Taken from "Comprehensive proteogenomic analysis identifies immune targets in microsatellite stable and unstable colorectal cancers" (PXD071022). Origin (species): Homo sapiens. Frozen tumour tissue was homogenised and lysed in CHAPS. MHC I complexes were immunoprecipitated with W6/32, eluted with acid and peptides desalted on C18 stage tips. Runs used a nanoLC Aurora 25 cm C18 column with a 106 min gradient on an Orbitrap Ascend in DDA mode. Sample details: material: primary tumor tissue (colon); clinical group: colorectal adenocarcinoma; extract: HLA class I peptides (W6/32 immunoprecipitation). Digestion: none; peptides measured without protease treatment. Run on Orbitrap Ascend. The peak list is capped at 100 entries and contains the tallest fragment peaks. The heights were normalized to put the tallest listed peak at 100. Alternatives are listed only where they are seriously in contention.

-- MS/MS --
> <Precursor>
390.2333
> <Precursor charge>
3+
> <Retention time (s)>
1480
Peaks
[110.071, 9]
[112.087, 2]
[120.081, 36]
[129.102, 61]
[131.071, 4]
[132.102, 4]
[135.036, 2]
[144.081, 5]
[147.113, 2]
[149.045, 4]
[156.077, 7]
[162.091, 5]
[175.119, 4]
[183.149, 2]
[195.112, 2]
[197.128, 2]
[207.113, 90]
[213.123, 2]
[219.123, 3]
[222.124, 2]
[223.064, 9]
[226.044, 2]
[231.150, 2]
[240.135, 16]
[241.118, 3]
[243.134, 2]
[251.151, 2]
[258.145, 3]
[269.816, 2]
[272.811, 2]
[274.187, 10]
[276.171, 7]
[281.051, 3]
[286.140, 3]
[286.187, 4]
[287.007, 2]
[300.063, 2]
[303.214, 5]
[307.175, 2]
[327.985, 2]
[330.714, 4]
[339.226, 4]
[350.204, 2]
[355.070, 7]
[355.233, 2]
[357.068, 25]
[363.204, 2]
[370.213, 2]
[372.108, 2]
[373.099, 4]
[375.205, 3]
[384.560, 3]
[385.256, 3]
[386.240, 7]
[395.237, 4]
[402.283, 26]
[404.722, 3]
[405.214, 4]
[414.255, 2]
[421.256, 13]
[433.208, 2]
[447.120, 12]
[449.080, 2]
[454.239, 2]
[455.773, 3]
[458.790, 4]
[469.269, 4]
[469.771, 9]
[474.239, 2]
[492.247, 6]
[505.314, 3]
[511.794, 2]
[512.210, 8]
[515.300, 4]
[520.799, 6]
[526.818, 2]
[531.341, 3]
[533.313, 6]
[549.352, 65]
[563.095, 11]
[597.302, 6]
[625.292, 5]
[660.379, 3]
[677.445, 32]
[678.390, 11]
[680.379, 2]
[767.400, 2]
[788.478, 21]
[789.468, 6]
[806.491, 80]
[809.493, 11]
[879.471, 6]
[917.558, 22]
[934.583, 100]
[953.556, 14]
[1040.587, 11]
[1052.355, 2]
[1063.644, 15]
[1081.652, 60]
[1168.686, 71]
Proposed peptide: SFKEKFVRK 0.99
Modified residues: none | Chemical formula: C55H89N15O13 | Calculated mass: 1167.6764 Da | Intensity explained: 71% | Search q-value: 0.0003 | From protein: HIG1 domain family member 2A, mitochondrial (HIGD2A, Q9BW72) | Measured neutral mass: 1167.678 Da | Residues the ladder does not order: none
Fragment assignments:
112.09	imm(R-NH3)
120.08	imm(F)
129.10	y1-H2O
147.11	y1
207.11	a2
240.14	int KE-H2O
258.15	int KE
276.17	int FK
286.19	y2-NH3
303.21	y2
330.71	y5-NH3++
339.23	y5++
363.20	b3
375.21	b6-H2O++
384.56	parent-NH3+++
385.26	y3-NH3
386.24	int KEK
395.24	y6-NH3++
402.28	y3
405.21	int FKE
458.79	y7-H2O++
474.24	b4-H2O
492.25	b4
511.79	b8++
531.34	y4-H2O
549.35	y4
677.45	y5
788.48	y6-H2O
789.47	y6-NH3
806.49	y6
917.56	y7-NH3
934.58	y7
1063.64	y8-H2O
1081.65	y8
1168.69	parent